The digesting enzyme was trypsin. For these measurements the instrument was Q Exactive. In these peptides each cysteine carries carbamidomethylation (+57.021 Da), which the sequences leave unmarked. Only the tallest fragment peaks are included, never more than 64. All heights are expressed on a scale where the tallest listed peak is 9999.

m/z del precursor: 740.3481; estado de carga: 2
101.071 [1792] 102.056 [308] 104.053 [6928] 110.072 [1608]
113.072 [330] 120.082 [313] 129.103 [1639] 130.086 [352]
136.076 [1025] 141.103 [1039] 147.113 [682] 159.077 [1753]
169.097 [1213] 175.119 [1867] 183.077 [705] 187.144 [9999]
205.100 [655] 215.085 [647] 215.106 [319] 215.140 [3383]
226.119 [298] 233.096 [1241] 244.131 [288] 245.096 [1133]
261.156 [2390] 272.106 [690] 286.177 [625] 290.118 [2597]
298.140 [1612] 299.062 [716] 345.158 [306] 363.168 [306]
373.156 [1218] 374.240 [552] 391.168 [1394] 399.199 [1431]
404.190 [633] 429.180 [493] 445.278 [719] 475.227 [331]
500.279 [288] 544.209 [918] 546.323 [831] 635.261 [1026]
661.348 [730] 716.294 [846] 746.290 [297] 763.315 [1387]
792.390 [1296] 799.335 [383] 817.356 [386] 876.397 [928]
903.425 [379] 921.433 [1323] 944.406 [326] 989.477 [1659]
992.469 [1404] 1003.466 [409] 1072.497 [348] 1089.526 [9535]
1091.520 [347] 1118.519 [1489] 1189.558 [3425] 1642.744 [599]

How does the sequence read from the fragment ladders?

For the precursor at m/z 740.3481 in charge state 2+, the neutral mass is 1478.682 Da.

y ladder (C-terminus first), start = water + proton (19.018):
y1 147.113: +128.095 = K
y2 261.156: +114.043 = N
y3 374.240: +113.084 = L/I
y4 445.278: +71.038 = A
y5 546.323: +101.045 = T
y6 661.348: +115.025 = D
y7 792.390: +131.042 = M
y8 921.433: +129.043 = E
y9 992.469: +71.036 = A
y10 1089.526: +97.057 = P
Interval from the last y ion to the full peptide (MH+): 390.16 = an unassigned stretch

Stepping through the b ions from the N-terminus, beginning from a proton (1.007):
b2 159.077: +158.070 = tentatively A + S, or G + T, order unknown
b3 290.118: +131.041 = M
b4 391.168: +101.050 = T

That gives {158.070}MTPAEMDTALNK; these steps do not settle the rest. L is written for L/I.

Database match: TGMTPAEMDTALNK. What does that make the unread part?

TG weighs 158.069, for the gap of 158.070.
Whole peptide: calculated 1478.675 Da, measured 1478.682.

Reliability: 0.99
Ion assignments:
102.06	immonium E
104.05	immonium M
129.10	y1-H2O
130.09	y1-NH3
141.10	internal PA-CO
147.11	y1
159.08	b2
169.10	internal PA
205.10	internal MT-CO
215.09	internal MT-H2O
233.10	internal MT
244.13	y2-NH3
261.16	y2
272.11	b3-H2O
286.18	internal TAL
290.12	b3
298.14	internal PAE
363.17	a4
373.16	b4-H2O
374.24	y3
391.17	b4
429.18	internal PAEM
445.28	y4
544.21	internal PAEMD
546.32	y5
661.35	y6
792.39	y7
903.43	y8-H2O
921.43	y8
992.47	y9
1072.50	y10-NH3
1089.53	y10